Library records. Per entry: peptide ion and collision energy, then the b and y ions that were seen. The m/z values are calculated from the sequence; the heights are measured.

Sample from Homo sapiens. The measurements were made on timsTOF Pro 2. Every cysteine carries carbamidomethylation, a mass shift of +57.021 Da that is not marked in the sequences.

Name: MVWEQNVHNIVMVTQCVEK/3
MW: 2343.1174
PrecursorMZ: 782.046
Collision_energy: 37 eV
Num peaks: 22
276.155 100 y2
417.195 72 b3
535.254 37 y4
546.238 22 b4
569.759 11 b9(2+)
626.301 96 b10(2+)
663.313 27 y5
675.835 25 b11(2+)
764.361 11 y6
788.340 11 b6
835.921 38 y14(2+)
863.429 95 y7
964.472 60 y16(2+)
994.470 43 y8
1057.511 84 y17(2+)
1093.538 42 y9
1099.513 26 b18(2+)
1107.046 46 y18(2+)
1206.622 12 y10
1251.594 11 b10
1320.665 24 y11
1350.662 30 b11

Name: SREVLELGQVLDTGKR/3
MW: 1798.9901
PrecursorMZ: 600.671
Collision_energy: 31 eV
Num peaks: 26
288.659 36 y5(2+)
345.201 59 y6(2+)
357.693 44 b6(2+)
360.235 26 y3
394.735 100 y7(2+)
414.235 39 b7(2+)
442.745 16 b8(2+)
458.764 89 y8(2+)
461.283 53 y4
472.251 64 b4
487.275 51 y9(2+)
556.309 91 b10(2+)
576.310 84 y5
585.336 58 b5
689.394 91 y6
714.378 68 b6
714.414 40 y13(2+)
788.462 52 y7
827.462 59 b7
884.484 44 b8
916.521 62 y8
973.543 62 y9
1012.542 44 b9
1086.627 55 y10
1111.611 31 b10
1339.722 23 b12

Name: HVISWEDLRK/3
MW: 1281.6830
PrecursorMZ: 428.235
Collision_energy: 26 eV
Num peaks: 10
237.135 55 b2
303.214 34 y2
350.219 100 b3
416.298 67 y3
437.251 36 b4
531.325 82 y4
660.367 32 y5
752.373 55 b6
846.447 29 y6
933.479 48 y7

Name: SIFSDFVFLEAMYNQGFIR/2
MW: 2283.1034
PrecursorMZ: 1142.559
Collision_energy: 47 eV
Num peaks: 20
288.203 53 y2
435.224 43 b4
435.271 30 y3
492.293 100 y4
620.352 25 y5
697.319 35 b6
734.394 42 y6
897.458 57 y7
943.456 26 b8
1028.498 22 y8
1056.540 23 b9
1099.535 12 y9
1228.578 11 y10
1256.620 22 b11
1341.662 49 y11
1387.660 25 b12
1488.730 30 y12
1550.724 10 b13
1587.799 21 y13
1664.766 12 b14

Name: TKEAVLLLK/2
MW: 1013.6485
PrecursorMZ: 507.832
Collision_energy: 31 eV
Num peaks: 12
260.197 13 y2
359.193 27 b3
373.281 32 y3
430.230 20 b4
486.365 14 y4
529.298 5 b5
585.433 21 y5
642.382 26 b6
656.471 29 y6
755.466 20 b7
785.513 100 y7
913.608 7 y8

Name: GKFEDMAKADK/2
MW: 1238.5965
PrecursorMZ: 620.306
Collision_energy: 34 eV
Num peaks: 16
262.140 36 y2
333.177 100 y3
333.192 66 b3
461.272 89 y4
462.235 26 b4
532.309 80 y5
577.262 48 b5
663.349 64 y6
708.302 45 b6
778.376 88 y7
779.339 56 b7
907.419 56 y8
907.434 46 b8
978.471 29 b9
1054.487 66 y9
1093.498 26 b10

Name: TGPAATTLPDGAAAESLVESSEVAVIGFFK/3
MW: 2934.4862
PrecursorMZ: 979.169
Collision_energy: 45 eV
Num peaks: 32
256.129 17 b3
294.181 24 y2
327.166 6 b4
398.203 19 b5
441.250 39 y3
498.271 100 y4
499.251 10 b6
600.299 8 b7
611.355 41 y5
710.424 23 y6
713.383 45 b8
781.461 24 y7
810.436 5 b9
880.529 15 y8
925.463 5 b10
982.484 5 b11
1009.572 19 y9
1053.521 20 b12
1096.604 15 y10
1112.063 3 y22(2+)
1124.558 3 b13
1183.636 18 y11
1195.595 14 b14
1312.678 21 y12
1324.638 7 b15
1411.670 3 b16
1411.747 11 y13
1417.727 8 y29(2+)
1524.754 5 b17
1524.831 11 y14
1611.863 5 y15
1623.822 2 b18

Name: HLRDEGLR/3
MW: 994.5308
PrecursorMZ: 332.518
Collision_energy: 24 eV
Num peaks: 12
251.150 10 b2
261.643 50 b4(2+)
288.203 50 y2
326.164 57 b5(2+)
345.224 84 y3
373.201 46 y6(2+)
429.743 23 y7(2+)
474.267 100 y4
522.278 32 b4
589.294 59 y5
651.321 47 b5
708.342 40 b6

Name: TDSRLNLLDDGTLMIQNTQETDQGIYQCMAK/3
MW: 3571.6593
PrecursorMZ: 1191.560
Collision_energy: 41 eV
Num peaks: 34
349.190 47 y3
460.215 77 b4
509.221 88 y4
549.757 58 y9(2+)
637.280 13 y5
651.320 69 b12(2+)
707.862 41 b13(2+)
786.345 59 y13(2+)
800.343 60 y6
800.426 55 b7
893.954 51 b16(2+)
913.427 62 y7
913.510 13 b8
957.920 31 y16(2+)
970.448 14 y8
1014.462 28 y17(2+)
1065.528 33 b19(2+)
1079.982 100 y18(2+)
1098.507 15 y9
1130.050 28 b20(2+)
1136.524 41 y19(2+)
1143.564 28 b10
1180.574 13 b21(2+)
1215.559 40 y21(2+)
1273.072 13 y22(2+)
1301.633 46 b12
1302.116 13 b23(2+)
1314.582 73 y11
1387.169 46 b25(2+)
1414.717 32 b13
1468.701 81 b26(2+)
1545.758 18 b14
1571.683 13 y13
1658.842 49 b15